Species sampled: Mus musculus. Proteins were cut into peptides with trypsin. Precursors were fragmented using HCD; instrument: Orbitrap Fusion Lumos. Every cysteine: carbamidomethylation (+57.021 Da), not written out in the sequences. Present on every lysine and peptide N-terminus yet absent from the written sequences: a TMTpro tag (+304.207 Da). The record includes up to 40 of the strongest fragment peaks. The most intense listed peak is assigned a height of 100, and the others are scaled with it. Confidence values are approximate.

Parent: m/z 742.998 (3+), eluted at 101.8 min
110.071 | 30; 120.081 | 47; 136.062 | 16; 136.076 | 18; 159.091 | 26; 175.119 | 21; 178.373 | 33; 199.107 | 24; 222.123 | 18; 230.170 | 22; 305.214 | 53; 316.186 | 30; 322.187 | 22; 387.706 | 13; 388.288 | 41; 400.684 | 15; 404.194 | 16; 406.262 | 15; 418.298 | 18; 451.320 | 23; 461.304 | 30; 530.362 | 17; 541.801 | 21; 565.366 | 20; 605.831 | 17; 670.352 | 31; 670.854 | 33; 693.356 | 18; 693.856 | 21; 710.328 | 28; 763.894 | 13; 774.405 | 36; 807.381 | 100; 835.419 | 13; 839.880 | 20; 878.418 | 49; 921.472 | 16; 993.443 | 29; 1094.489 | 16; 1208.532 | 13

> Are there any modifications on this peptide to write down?
Yes, the peptide carries phosphorylation on S3.

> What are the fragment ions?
[(120.081, "imm(F)"), (175.119, "y(1)"), (305.214, "intact tag"), (322.187, "y(2)"), (404.194, "y(7)²⁺"), (406.262, "b(1)"), (710.328, "y(6)"), (774.405, "b(5)-H3PO4"), (807.381, "y(7)"), (878.418, "y(8)"), (921.472, "b(6)-H3PO4"), (993.443, "y(9)"), (1094.489, "y(10)"), (1208.532, "y(11)")]

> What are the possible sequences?
TQS[+79.9663]GNFNTDAPGMAEFR
Confidence: probable

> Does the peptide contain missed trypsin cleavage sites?
Zero missed sites.

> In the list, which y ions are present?
y1, y2, y6, y7, y8, y9, y10 and y11.

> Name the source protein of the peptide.
Liprin-beta-2 (Ppfibp2, O35711), residues 516 to 532.

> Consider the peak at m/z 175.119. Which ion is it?
mz=175.119; ion=y(1); description=the last residue (R), charge 1+